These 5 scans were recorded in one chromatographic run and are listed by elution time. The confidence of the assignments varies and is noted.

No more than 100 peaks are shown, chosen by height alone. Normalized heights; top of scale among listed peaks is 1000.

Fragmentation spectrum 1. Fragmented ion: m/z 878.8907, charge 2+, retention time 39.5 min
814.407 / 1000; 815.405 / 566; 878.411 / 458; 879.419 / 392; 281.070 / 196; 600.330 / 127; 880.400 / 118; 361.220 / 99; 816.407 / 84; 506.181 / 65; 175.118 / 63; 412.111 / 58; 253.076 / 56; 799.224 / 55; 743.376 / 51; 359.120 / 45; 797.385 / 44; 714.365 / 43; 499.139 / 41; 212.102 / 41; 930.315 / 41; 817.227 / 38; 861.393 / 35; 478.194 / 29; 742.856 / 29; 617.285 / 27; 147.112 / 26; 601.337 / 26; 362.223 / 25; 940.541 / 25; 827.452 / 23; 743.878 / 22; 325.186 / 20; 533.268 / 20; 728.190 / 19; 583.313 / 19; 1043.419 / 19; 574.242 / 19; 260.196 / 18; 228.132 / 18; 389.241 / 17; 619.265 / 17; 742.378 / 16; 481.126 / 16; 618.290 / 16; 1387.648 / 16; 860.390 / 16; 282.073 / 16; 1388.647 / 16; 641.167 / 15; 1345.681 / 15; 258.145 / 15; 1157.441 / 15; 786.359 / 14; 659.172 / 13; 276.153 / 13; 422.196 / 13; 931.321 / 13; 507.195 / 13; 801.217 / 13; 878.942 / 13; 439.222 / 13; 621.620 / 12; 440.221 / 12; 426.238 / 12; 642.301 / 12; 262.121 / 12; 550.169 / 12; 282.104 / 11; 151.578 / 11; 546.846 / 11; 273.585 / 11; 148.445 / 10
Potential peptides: {"C[Pyro-carbamidomethyl]HMSC[Carbamidomethyl]SALLNPNLEK": "moderate"}
Interpreted peaks: 147.11 is y1, 276.15 is y2, 389.24 is y3, 600.33 is y5, 714.37 is y6, 827.45 is y7, 940.54 is y8, 1345.68 is y12, 281.07 is b2, 412.11 is b3, 499.14 is b4, 659.17 is b5, 817.23 is b7, 930.32 is b8, 1043.42 is b9, 1157.44 is b10, 258.15 is y2-H2O, 583.31 is y5-NH3, 481.13 is b4-H2O, 641.17 is b5-H2O, 728.19 is b6-H2O, 799.22 is b7-H2O, 253.08 is a2, 325.19 is internal LNP, 282.07 is b2 13C, 601.34 is y5 13C, 931.32 is b8 13C

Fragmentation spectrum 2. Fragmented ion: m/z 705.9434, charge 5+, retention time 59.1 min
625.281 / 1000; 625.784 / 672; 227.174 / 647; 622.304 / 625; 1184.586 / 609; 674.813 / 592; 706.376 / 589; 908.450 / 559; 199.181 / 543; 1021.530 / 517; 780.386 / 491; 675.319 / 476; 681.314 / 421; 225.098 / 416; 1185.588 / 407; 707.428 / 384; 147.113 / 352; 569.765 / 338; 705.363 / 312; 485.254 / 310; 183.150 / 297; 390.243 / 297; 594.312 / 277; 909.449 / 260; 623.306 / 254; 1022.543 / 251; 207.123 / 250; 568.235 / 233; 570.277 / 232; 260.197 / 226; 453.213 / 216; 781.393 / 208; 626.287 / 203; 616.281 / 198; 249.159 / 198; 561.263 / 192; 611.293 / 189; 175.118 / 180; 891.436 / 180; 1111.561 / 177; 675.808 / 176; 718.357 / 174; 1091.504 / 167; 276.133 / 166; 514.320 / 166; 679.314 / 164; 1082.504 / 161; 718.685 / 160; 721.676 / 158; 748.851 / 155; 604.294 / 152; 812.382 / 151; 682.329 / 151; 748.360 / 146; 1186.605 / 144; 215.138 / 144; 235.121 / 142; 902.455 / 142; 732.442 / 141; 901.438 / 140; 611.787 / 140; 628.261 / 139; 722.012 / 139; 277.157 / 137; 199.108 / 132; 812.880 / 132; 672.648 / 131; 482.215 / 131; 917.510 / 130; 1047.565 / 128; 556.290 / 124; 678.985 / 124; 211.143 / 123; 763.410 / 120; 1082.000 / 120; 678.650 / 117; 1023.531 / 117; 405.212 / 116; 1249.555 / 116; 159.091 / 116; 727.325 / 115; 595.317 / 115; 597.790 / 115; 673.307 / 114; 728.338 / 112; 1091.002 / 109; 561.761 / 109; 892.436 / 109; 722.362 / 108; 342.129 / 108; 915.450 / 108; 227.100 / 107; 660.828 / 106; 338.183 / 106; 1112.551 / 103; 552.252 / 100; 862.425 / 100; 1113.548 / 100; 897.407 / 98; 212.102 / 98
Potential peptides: {"HSLFHPEDTGQVFQVSHSFPHPLYDM[Dioxidation]SLLK": "high"}
Calculated monoisotopic mass: 3524.6823 Da | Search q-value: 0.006
Interpreted peaks: 147.11 is y1, 260.20 is y2, 901.44 is y7, 1111.56 is y9, 556.29 is y9++, 902.46 is y15++, 225.10 is b2, 338.18 is b3, 485.25 is b4, 622.30 is b5, 482.22 is b8++, 561.26 is b10++, 1249.56 is b11, 625.28 is b11++, 674.81 is b12++, 748.36 is b13++, 812.38 is b14++, 678.65 is b18+++, 1091.00 is b19++, 604.29 is b5-H2O, 552.25 is b10-H2O++, 616.28 is b11-H2O++, 1082.00 is b19-H2O++, 594.31 is a5, 342.13 is internal PED, 561.76 is b10++ 13C, 595.32 is a5 13C, 623.31 is b5 13C, 625.78 is b11++ 13C, 626.29 is b11++ 13C2, 675.32 is b12++ 13C, 678.99 is b18+++ 13C, 679.31 is b18+++ 13C2, 812.88 is b14++ 13C, 1082.50 is b19-H2O++ 13C, 1091.50 is b19++ 13C

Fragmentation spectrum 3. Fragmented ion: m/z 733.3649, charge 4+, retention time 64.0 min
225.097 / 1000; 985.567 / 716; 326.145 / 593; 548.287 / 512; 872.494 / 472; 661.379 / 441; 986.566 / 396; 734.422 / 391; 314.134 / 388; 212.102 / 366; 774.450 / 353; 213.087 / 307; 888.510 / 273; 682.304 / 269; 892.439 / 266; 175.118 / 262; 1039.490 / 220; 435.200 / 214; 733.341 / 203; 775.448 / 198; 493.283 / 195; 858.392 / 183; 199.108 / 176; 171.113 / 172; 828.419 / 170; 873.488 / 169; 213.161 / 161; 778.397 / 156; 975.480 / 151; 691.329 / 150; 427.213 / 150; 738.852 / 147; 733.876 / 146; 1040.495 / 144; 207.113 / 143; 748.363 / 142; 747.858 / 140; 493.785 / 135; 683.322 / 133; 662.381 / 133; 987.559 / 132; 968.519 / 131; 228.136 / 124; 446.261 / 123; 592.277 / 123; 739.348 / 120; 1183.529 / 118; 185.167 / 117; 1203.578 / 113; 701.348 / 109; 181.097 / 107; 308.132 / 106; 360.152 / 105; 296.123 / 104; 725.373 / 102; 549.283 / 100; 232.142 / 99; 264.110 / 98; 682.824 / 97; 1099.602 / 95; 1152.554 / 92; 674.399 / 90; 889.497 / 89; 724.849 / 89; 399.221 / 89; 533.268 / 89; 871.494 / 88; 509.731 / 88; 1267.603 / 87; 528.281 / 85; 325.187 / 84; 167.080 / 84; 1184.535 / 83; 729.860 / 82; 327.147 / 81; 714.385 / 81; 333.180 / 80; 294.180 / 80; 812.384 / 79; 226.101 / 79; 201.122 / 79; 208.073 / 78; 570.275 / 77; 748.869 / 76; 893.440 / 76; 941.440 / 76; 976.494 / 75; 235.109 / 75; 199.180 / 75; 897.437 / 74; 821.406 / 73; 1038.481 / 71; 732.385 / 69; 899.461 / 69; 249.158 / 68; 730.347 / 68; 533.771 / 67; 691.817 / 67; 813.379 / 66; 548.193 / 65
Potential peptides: {"SHTPFSQGGHFPTIFSTNPNLLLMER isolated at M+2": "moderate", "SHTPFSQGGHFPTIFSTN[Deamidated]PNLLLMER isolated at M+1": "very low"}
Interpreted peaks, assuming the first: 175.12 is y1, 435.20 is y3, 548.29 is y4, 661.38 is y5, 774.45 is y6, 888.51 is y7, 985.57 is y8, 493.28 is y8++, 1099.60 is y9, 225.10 is b2, 326.15 is b3, 212.10 is b4++, 570.28 is b5, 1183.53 is b11, 592.28 is b11++, 691.33 is b13++, 747.86 is b14++, 821.41 is b15++, 968.52 is y8-NH3, 308.13 is b3-H2O, 509.73 is b10-H2O++, 682.30 is b13-H2O++, 738.85 is b14-H2O++, 812.38 is b15-H2O++, 171.11 is internal TP-CO, 181.10 is internal TP-H2O, 199.11 is internal TP, 207.11 is internal FS-CO, 228.14 is internal NL, 235.11 is internal FS, 325.19 is internal PNL, 226.10 is b2 13C, 327.15 is b3 13C, 493.79 is y8++ 13C, 662.38 is y5 13C, 739.35 is b14-H2O++ 13C, 748.36 is b14++ 13C, 748.87 is b14++ 13C2, 775.45 is y6 13C, 986.57 is y8 13C, 1184.54 is b11 13C

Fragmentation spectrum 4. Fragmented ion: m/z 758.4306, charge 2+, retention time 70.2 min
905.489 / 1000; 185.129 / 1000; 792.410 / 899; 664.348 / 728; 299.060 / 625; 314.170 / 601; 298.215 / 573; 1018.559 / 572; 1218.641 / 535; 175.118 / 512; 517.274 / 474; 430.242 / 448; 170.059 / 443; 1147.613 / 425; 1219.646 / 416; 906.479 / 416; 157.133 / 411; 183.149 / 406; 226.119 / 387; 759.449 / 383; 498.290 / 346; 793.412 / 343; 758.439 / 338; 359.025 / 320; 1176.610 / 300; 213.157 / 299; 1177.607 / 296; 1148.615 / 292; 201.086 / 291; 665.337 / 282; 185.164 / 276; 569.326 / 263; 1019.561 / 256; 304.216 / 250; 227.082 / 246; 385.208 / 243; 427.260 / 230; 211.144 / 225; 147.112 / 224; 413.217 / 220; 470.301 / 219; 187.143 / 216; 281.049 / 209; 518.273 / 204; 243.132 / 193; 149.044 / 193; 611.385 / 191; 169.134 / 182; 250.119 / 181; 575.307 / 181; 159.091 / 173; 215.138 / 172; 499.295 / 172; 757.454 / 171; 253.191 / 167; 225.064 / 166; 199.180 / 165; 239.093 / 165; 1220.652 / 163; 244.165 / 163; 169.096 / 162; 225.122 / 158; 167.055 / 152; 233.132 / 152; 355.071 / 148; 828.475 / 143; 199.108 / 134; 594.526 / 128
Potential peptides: {"ALIAELLQFSPSAR": "very high"}
Calculated monoisotopic mass: 1514.8457 Da | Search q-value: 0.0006
Interpreted peaks: 175.12 is y1, 430.24 is y4, 517.27 is y5, 664.35 is y6, 792.41 is y7, 905.49 is y8, 1018.56 is y9, 1147.61 is y10, 1218.64 is y11, 185.13 is b2, 298.22 is b3, 498.29 is b5, 611.39 is b6, 413.22 is y4-NH3, 157.13 is a2, 470.30 is a5, 201.09 is internal AE, 314.17 is internal IAE, 427.26 is internal LIAE, 499.30 is b5 13C, 518.27 is y5 13C, 793.41 is y7 13C, 1019.56 is y9 13C, 1148.62 is y10 13C, 1219.65 is y11 13C, 1220.65 is y11 13C2

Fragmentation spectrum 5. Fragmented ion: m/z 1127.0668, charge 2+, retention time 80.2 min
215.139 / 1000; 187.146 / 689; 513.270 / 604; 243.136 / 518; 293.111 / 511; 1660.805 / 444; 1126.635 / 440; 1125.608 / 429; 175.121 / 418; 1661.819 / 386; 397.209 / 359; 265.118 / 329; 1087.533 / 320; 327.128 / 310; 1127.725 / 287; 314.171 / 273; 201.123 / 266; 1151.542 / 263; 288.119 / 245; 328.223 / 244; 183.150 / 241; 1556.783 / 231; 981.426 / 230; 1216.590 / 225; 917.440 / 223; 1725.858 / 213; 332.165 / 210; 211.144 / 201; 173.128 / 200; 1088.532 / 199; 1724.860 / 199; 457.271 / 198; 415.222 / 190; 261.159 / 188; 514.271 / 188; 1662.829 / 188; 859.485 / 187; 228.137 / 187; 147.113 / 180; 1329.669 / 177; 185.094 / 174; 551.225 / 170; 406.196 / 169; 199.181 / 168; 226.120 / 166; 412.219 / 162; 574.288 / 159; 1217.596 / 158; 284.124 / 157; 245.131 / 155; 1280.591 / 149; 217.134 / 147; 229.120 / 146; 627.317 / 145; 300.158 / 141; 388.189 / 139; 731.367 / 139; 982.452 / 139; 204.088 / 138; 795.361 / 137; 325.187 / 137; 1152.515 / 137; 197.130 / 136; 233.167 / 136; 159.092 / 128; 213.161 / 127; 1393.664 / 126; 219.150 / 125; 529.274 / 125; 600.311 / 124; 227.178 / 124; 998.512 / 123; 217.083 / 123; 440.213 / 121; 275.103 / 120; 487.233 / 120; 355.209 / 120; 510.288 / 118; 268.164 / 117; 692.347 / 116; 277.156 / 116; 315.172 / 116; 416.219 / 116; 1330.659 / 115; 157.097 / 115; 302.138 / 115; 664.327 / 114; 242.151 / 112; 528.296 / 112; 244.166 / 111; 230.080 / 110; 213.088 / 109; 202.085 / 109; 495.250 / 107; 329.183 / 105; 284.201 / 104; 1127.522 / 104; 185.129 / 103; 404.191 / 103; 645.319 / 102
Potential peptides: {"TIIEAPSFLEGLWMIM[Oxidation]NDR isolated at M+1": "high"}
Calculated monoisotopic mass: 2251.1017 Da | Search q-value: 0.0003
Interpreted peaks: 175.12 is y1, 404.19 is y3, 551.23 is y4, 795.36 is y6, 981.43 is y7, 1151.54 is y9, 1280.59 is y10, 1393.66 is y11, 215.14 is b2, 328.22 is b3, 457.27 is b4, 528.30 is b5, 600.31 is y5-CH4SO, 1087.53 is y9-CH4SO, 1216.59 is y10-CH4SO, 1329.67 is y11-CH4SO, 197.13 is b2-H2O, 510.29 is b5-H2O, 187.15 is a2, 300.16 is internal LEG, 314.17 is internal IEA, 574.29 is internal PSFLE, 159.09 is immonium W, 315.17 is internal IEA 13C, 1088.53 is y9-CH4SO 13C, 1217.60 is y10-CH4SO 13C

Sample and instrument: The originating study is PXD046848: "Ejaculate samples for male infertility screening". This one is from Homo sapiens. The protease used was trypsin. Tandem mass spectra were obtained on Q Exactive HF.